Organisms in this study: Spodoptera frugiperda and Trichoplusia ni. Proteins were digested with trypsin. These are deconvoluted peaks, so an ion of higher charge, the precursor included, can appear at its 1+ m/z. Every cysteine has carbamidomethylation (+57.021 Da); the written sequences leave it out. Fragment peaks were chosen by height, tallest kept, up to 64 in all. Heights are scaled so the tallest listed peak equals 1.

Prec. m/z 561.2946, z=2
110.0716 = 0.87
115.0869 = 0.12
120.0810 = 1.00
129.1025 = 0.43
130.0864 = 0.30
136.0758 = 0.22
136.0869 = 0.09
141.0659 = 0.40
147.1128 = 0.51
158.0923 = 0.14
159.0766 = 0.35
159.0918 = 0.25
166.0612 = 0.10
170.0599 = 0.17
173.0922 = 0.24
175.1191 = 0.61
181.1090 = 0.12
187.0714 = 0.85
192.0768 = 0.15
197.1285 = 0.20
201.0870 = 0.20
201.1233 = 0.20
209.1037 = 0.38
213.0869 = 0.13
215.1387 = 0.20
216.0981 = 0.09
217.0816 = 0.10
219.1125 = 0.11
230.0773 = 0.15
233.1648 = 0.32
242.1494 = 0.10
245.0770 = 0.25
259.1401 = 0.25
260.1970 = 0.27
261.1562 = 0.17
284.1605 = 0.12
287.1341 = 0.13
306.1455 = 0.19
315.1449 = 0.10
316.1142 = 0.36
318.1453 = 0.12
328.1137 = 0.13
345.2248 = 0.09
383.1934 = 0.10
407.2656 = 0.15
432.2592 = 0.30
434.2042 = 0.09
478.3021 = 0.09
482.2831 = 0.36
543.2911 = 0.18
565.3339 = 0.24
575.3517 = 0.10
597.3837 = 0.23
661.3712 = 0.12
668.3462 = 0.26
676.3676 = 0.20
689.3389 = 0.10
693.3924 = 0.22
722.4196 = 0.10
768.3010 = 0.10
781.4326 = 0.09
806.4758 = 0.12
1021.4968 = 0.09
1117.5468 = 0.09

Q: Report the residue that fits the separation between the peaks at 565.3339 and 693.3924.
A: Gap: 128.0585 | Match: glutamine (Q) | Residue mass: 128.0586

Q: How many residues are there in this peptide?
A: It contains 10 residues.

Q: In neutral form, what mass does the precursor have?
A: 1120.575 Da, calculated as (m/z − 1.00728) × 2.

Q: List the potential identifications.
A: ADEIQSAFIK
Reliability: high
Alternatives: none

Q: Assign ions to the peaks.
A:
| m/z | ion |
|---|---|
| 120.0810 | Imm-F |
| 129.1025 | y1-H2O |
| 130.0864 | y1-NH3 |
| 147.1128 | y1 |
| 159.0766 | a2 |
| 187.0714 | b2 |
| 260.1970 | y2 |
| 287.1341 | int. QSA |
| 306.1455 | int. SAF |
| 316.1142 | b3 |
| 407.2656 | y3 |
| 434.2042 | int. QSAF |
| 478.3021 | y4 |
| 565.3339 | y5 |
| 676.3676 | y6-NH3 |
| 693.3924 | y6 |
| 806.4758 | y7 |